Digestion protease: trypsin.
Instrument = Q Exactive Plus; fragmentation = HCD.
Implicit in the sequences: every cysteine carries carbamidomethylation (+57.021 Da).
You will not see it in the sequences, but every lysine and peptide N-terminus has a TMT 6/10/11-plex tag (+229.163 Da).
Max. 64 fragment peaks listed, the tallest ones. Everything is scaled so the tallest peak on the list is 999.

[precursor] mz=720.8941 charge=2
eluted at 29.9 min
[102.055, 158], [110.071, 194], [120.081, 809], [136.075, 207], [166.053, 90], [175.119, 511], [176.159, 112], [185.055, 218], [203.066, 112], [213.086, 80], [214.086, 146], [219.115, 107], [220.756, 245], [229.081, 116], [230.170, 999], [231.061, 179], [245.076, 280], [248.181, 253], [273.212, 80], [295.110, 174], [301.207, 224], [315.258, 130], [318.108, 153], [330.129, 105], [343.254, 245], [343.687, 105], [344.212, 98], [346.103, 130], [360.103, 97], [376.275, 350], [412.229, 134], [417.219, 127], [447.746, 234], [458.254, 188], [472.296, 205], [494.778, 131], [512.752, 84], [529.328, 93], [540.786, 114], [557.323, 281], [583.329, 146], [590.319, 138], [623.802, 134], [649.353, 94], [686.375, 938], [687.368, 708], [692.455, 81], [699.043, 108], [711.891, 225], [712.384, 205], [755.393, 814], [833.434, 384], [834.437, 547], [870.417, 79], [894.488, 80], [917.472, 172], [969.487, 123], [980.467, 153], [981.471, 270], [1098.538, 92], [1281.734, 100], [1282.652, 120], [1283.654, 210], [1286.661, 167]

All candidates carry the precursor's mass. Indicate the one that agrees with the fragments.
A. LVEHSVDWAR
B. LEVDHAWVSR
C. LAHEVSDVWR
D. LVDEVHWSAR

LEVDHAWVSR, candidate B. b and y ion matches: 4 for A, 12 for B, 3 for C and 4 for D.

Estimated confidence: 99%
Peak annotations:
230.170: cleaved tag
755.393: y6
175.119: y1
343.254: b1
447.746: b6++
711.891: parent-H2O++
472.296: b2
712.384: parent-NH3++
110.071: immonium H
102.055: immonium E
590.319: b8++
412.229: b5++
315.258: a1
969.487: y8
540.786: b7++
1098.538: y9
894.488: b6
870.417: y7